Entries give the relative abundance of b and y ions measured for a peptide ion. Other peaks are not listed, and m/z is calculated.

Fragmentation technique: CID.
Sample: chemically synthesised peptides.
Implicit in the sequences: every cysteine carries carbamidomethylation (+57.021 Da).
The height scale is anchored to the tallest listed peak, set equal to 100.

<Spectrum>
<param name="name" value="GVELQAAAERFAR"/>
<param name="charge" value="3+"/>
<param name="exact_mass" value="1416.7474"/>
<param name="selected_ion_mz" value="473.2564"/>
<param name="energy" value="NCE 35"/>
<mz>631.336 566.815 510.273 375.206 446.243 157.097 410.725 622.325 286.140 399.224 669.357 527.282 339.688 598.320 393.224 513.272</mz>
<intensity>100 34 24 15 14 11 10 7 6 6 4 3 2 2 1 1</intensity>
<ann>"y11^2+" "y10^2+" "y9^2+" "y6^2+" "y8^2+" "b2" "y7^2+" "b12^2+" "b3" "b4" "b7" "b5" "y5^2+" "b6" "y3" "b10^2+"</ann>
</Spectrum>

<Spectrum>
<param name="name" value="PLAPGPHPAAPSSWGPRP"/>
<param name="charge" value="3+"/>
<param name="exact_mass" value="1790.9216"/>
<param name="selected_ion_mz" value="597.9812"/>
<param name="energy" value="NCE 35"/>
<mz>755.881 791.400 561.788 847.942 883.442 670.367 282.181 211.144 455.251 707.355 838.457 419.732 442.225 699.357 335.687 767.420 954.479 1122.569 426.246 477.743 503.777 533.308 547.293 612.325 678.844 909.494 513.262 786.389</mz>
<intensity>100 92 14 14 10 9 8 7 7 7 7 5 4 4 3 3 3 3 2 2 2 2 2 2 2 2 1 1</intensity>
<ann>"y15^2+" "y16^2+" "y11^2+" "y17^2+" "y8" "b7" "b3" "b2" "b10^2+" "y14^2+" "b9" "b9^2+" "y8^2+" "y6" "b7^2+" "b8" "y9" "y11" "y4" "y9^2+" "b11^2+" "b6" "b12^2+" "y5" "y13^2+" "b10" "y10^2+" "y7"</ann>
</Spectrum>

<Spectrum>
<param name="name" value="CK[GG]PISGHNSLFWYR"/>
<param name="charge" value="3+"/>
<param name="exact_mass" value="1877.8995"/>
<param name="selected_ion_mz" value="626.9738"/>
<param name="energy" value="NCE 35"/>
<mz>738.873 671.330 403.176 871.446 985.489 604.796 524.262 561.778 447.716 548.254 633.804 784.414 504.738 590.288 338.182 613.313 690.346 757.366 493.248 678.330 771.370</mz>
<intensity>100 12 7 7 7 6 5 5 4 4 4 4 3 3 2 2 2 2 1 1 1</intensity>
<ann>"y12^2+" "y4" "b2" "y6" "y7" "b10^2+" "y3" "y8^2+" "b7^2+" "b9^2+" "y10^2+" "y5" "b8^2+" "y9^2+" "y2" "b4" "y11^2+" "b6" "y7^2+" "b11^2+" "b12^2+"</ann>
</Spectrum>

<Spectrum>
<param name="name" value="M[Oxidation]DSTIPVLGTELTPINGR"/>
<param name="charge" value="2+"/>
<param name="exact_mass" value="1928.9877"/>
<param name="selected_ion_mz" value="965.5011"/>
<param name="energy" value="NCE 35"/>
<mz>1366.769 556.320 1057.564 1170.648 1374.682 657.368 564.233 770.452 873.439 1273.634 899.495 683.888 760.355 891.983 1000.542 1160.550 1479.853 500.775 834.470 930.460 346.183 451.149 529.285 1031.508 1584.819 1698.862</mz>
<intensity>100 27 21 13 13 12 9 5 5 5 4 3 3 3 3 3 3 2 2 2 1 1 1 1 1 1</intensity>
<ann>"y13" "y5" "y10" "y11" "b13" "y6" "b5" "y7" "b8" "b12" "y8" "y13^2+" "b7" "y17^2+" "y9" "b11" "y14" "y9^2+" "y16^2+" "b9" "y3" "b4" "y10^2+" "b10" "b15" "b16"</ann>
</Spectrum>

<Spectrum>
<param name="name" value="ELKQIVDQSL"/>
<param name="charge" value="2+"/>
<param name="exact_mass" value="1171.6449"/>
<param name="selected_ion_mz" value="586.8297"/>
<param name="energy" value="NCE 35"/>
<mz>521.282 462.219 711.440 561.288 522.308 930.525 802.430 219.134 371.229 1043.609 243.134 612.372 826.467 954.525 347.193 465.766 499.287 477.766 674.372 356.224 413.737 1041.557</mz>
<intensity>100 47 35 20 19 13 12 11 11 11 9 9 8 8 6 6 6 5 5 4 3 3</intensity>
<ann>"b9^2+" "y4" "b6" "y5" "y9^2+" "y8" "y7" "y2" "b3" "y9" "b2" "b5" "b7" "b8" "y3" "y8^2+" "b4" "b8^2+" "y6" "b6^2+" "b7^2+" "b9"</ann>
</Spectrum>

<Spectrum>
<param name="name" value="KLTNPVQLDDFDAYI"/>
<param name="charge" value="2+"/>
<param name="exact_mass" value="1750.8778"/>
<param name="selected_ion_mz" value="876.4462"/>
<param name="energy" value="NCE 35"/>
<mz>810.899 1457.727 729.367 858.352 781.457 653.398 894.541 971.436 1099.494 1295.615 295.165 1009.568 1271.663 693.849 1386.690 457.277 1124.595 343.234 636.335 743.325 1409.658 481.229 628.298 1198.563</mz>
<intensity>100 22 21 19 14 11 10 9 8 8 7 6 6 5 5 4 4 2 2 2 2 1 1 1</intensity>
<ann>"b14^2+" "b13" "b13^2+" "y7" "b7" "b6" "b8" "y8" "y9" "y11" "y2" "b9" "b11" "b12^2+" "b12" "b4" "b10" "b3" "b11^2+" "y6" "y12" "y4" "y5" "y10"</ann>
</Spectrum>

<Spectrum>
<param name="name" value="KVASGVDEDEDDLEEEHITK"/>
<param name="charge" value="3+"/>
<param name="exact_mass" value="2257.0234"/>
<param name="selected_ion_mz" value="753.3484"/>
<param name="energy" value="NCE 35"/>
<mz>1015.937 1065.471 885.431 1005.942 1056.466 980.419 949.400 1260.523 627.346 858.858 498.303 998.515 499.761 657.357 901.426 542.330 557.275 248.160 679.310 1113.542 361.245 614.788 801.344 1145.496 630.765 786.399 936.903 908.392 1030.469 443.261 736.823 756.389 1228.569 1373.607 299.208 378.698 386.240 687.307 1357.612 228.171 249.655 451.217 515.738 816.350 880.871 1472.639 1601.681 1716.708 1760.734</mz>
<intensity>100 76 54 34 30 28 27 21 20 18 16 15 14 14 14 13 13 11 11 11 9 9 9 9 8 8 8 7 7 6 6 6 5 4 3 3 3 3 3 2 2 2 2 2 2 2 2 2 2</intensity>
<ann>"y18^2+" "y19^2+" "y7" "b18^2+" "b19^2+" "y17^2+" "b17^2+" "b12" "y5" "y14^2+" "y4" "y8" "y8^2+" "b7" "b9" "b6" "y9^2+" "y2" "y11^2+" "y9" "y3" "y10^2+" "y13^2+" "b11" "b12^2+" "b8" "y16^2+" "y15^2+" "b10" "b5" "y12^2+" "y6" "y10" "b13" "b3" "y6^2+" "b4" "b13^2+" "y11" "b2" "y4^2+" "b9^2+" "b10^2+" "b15^2+" "b16^2+" "y12" "y13" "y14" "b16"</ann>
</Spectrum>

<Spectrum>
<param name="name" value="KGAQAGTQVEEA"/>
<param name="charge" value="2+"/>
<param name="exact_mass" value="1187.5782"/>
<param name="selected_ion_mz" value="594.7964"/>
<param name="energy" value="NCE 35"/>
<mz>550.273 970.495 841.453 485.751 742.384 219.098 348.140 456.257 614.326 421.230 447.209 804.373 385.219 513.278 575.267 733.336 257.161 676.315</mz>
<intensity>100 51 38 25 17 9 6 6 6 5 5 4 3 3 3 3 2 1</intensity>
<ann>"b11^2+" "b10" "b9" "b10^2+" "b8" "y2" "y3" "b5" "b7" "b9^2+" "y4" "y8" "b4" "b6" "y5" "y7" "b3" "y6"</ann>
</Spectrum>

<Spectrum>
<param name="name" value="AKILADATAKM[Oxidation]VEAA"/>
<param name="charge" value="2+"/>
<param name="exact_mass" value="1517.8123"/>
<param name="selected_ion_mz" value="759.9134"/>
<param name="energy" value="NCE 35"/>
<mz>715.390 679.871 683.409 612.372 907.455 497.345 615.350 836.418 1022.482 855.493 664.333 724.395 1229.692 735.371 784.456 983.588 660.347 536.238 1130.624 428.250 454.231 547.263 565.816 603.805 290.135 342.208 368.189 389.203 426.307 511.745 392.732 1358.735</mz>
<intensity>100 82 36 33 31 21 21 18 17 16 14 13 13 12 12 10 5 4 4 3 3 3 3 3 2 2 2 2 2 2 1 1</intensity>
<ann>"b14^2+" "b13^2+" "b7" "b6" "y9" "b5" "b12^2+" "y8" "y10" "b9" "y6" "y14^2+" "b12" "y7" "b8" "b10" "y13^2+" "y5" "b11" "b9^2+" "y9^2+" "y11^2+" "b11^2+" "y12^2+" "y3" "b7^2+" "y7^2+" "y4" "b4" "y10^2+" "b8^2+" "b13"</ann>
</Spectrum>

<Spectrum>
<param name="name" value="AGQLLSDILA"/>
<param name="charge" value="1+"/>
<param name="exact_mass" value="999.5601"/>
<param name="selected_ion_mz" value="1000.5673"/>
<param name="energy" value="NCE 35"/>
<mz>911.520 798.436 685.352 483.293 570.325</mz>
<intensity>100 67 9 5 3</intensity>
<ann>"b9" "b8" "b7" "b5" "b6"</ann>
</Spectrum>

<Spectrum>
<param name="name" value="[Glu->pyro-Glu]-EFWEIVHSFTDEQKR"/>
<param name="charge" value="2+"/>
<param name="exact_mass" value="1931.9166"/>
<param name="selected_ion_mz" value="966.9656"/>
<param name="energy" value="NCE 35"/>
<mz>1147.549 1010.490 574.230 923.458 1246.617 560.315 687.314 445.187 1373.616 776.390 680.354 786.382 1758.812 623.812 431.272 675.342 1359.702 837.915 1502.659 744.876 1258.589 1157.542 1630.717 911.450</mz>
<intensity>100 83 55 49 42 27 27 24 20 14 9 9 9 7 6 6 5 4 4 3 3 2 2 1</intensity>
<ann>"y9" "y8" "b4" "y7" "y10" "y4" "b5" "b3" "b11" "y6" "y11^2+" "b6" "b14" "y10^2+" "y3" "y5" "y11" "y13^2+" "b12" "y12^2+" "b10" "b9" "b13" "y14^2+"</ann>
</Spectrum>

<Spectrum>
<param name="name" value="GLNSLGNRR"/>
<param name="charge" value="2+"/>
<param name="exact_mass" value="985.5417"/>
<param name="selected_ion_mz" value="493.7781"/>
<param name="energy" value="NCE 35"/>
<mz>485.272 812.437 408.725 175.119 351.704 372.188 308.188 502.284 171.113 285.156 406.722 465.267 702.401 445.263</mz>
<intensity>100 15 13 12 8 8 5 5 3 3 3 3 3 2</intensity>
<ann>"b5" "b8" "y7^2+" "y1" "y6^2+" "b4" "y5^2+" "y4" "b2" "b3" "b8^2+" "y8^2+" "y6" "y3"</ann>
</Spectrum>

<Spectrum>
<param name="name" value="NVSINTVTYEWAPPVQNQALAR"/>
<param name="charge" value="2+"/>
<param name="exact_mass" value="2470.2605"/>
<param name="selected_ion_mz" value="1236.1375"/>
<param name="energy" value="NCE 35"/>
<mz>1093.611 1378.664 1164.648 1350.728 1479.770 1743.881 800.437 1307.627 672.379 996.559 1121.547 1179.116 1642.834 1086.066</mz>
<intensity>100 19 15 8 6 4 3 3 2 2 2 2 2 1</intensity>
<ann>"y10" "b12" "y11" "y12" "y13" "y15" "y7" "b11" "y6" "y9" "b10" "y21^2+" "y14" "y19^2+"</ann>
</Spectrum>

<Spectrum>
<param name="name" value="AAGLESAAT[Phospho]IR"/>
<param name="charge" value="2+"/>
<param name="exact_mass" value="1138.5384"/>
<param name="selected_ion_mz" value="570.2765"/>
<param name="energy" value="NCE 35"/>
<mz>698.323 540.254 442.230 469.217 827.366 600.299 611.291 288.203 313.187 499.239 414.187 671.336 529.262 470.729 175.119 965.434 997.471 200.103 534.758 940.450 349.665 852.350</mz>
<intensity>100 66 50 45 45 33 31 26 22 21 20 19 16 15 13 12 12 10 7 3 1 1</intensity>
<ann>"y6" "y4" "b5" "y3" "y7" "b7" "y5" "y2" "b4" "y9^2+" "y7^2+" "b8" "b6" "y8^2+" "y1" "b10" "y9" "b3" "y10^2+" "y8" "y6^2+" "b9"</ann>
</Spectrum>